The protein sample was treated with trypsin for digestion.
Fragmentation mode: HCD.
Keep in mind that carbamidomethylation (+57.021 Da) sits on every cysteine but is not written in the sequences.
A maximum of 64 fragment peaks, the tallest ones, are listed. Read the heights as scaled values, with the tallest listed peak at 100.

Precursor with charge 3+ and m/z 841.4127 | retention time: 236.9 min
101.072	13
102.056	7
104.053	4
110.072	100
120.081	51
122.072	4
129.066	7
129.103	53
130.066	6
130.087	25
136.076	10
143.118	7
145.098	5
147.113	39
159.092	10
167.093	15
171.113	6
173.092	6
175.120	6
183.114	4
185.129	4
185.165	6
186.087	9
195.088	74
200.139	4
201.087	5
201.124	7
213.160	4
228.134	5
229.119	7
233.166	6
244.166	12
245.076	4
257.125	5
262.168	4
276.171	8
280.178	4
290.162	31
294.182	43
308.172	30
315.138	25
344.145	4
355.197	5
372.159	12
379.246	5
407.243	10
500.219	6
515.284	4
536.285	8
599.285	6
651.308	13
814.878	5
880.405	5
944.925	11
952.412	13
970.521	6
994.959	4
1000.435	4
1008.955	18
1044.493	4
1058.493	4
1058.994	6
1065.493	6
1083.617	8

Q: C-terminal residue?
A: That is lysine (K).

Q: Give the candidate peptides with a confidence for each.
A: HGIVEDWDLMERFMEQVIFK
Conf.: 0.99

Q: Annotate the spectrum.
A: Imm-Q 101.072, Imm-E 102.056, Imm-M 104.053, Imm-H 110.072, Imm-F 120.081, y1-H2O 129.103, y1-NH3 130.087, GI-CO internal 143.118, y1 147.113, Imm-W 159.092, a2 167.093, GI internal 171.113, IV-CO internal 185.165, b2 195.088, QV-CO internal 200.139, VE-CO internal 201.124, IV internal 213.160, QV internal 228.134, VE internal 229.119, ED internal 245.076, y2-H2O 276.171, a3 280.178, b3-H2O 290.162, y2 294.182, b3 308.172, VED internal 344.145, a4 379.246, b4 407.243, b5 536.285, b6 651.308, b13 2+ 814.878, b14 2+ 880.405, b15 2+ 944.925, b8 952.412, b16-NH3 2+ 1000.435, b16 2+ 1008.955, b17 2+ 1058.493, b17 2+ isotope 1058.994, b9 1065.493

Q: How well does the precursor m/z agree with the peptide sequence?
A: The m/z should be 841.4117 in theory, so the error is +1.1 ppm.

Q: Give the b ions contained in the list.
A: b2, b3, b4, b5, b6, b8, b9, b13, b14, b15, b16 and b17.

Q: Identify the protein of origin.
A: Actin-related protein 3 (ACTR3, P61158), residues 80 to 99.